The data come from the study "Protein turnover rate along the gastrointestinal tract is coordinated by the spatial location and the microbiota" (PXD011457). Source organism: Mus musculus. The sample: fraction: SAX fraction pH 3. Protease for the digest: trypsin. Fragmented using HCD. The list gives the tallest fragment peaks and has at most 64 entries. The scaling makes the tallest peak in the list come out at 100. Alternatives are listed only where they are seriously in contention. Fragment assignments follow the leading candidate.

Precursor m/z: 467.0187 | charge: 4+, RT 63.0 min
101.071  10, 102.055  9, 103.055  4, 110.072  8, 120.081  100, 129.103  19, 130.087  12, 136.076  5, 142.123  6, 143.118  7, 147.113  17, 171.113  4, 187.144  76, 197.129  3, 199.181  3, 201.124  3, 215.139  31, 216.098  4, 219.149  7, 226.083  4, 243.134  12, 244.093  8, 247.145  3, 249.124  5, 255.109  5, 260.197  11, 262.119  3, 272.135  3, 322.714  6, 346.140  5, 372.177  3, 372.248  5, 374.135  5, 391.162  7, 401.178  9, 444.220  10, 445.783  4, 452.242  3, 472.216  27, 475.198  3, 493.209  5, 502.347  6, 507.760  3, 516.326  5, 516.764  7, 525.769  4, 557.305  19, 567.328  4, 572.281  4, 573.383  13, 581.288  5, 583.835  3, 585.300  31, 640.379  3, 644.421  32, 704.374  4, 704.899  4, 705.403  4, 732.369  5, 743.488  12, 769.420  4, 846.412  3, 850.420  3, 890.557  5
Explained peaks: 147.11: y1 +K, 260.20: y2 +L, 583.84: y11++, 640.38: y12++ +L, 704.90: y13++ +E, 769.42: y14++ +E, 215.14: b2 +TI, 129.10: y1-H2O, 130.09: y1-NH3, 197.13: b2-H2O, 187.14: a2, 372.18: internal-LEE, 102.06: Imm-E, 110.07: Imm-H, 705.40: y13++ 13C
Putative peptide: TILEELGARGHEVTVLK (confidence 90%)
Modifications: none
Calculated monoisotopic mass: 1864.0418 Da
Precursor error: +2.1 ppm
Share of listed intensity explained: 31%
Bonds covered: 7 of 16
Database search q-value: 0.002
Protein: UDP-glucuronosyltransferase 2A3 (Ugt2a3, Q8BWQ1)
Protein positions: 41-57
Taxon: Mus musculus
Observed mass: 1864.046 Da